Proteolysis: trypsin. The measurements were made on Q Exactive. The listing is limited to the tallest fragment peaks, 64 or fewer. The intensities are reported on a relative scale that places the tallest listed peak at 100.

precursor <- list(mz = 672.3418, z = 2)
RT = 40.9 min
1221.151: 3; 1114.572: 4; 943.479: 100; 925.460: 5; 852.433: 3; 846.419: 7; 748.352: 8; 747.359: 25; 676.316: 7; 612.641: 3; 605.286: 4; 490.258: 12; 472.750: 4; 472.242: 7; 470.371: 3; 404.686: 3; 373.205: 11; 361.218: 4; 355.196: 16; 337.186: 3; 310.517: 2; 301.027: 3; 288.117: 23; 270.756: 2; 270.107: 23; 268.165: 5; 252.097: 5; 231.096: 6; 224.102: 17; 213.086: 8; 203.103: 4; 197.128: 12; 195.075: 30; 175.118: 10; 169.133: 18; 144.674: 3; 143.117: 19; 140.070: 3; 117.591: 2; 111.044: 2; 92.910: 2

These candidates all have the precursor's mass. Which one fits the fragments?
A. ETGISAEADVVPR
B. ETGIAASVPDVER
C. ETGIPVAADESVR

ETGIPVAADESVR, choice C.

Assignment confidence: 0.99
Fragment matches:
169.133,int. PV-CO
175.118,y1
197.128,int. PV
203.103,a2
213.086,b2-H2O
231.096,b2
268.165,int. GIP
270.107,b3-H2O
288.117,b3
361.218,y3
472.242,y9^2
490.258,y4
605.286,y5
676.316,y6
747.359,y7
846.419,y8
925.460,y9-H2O
943.479,y9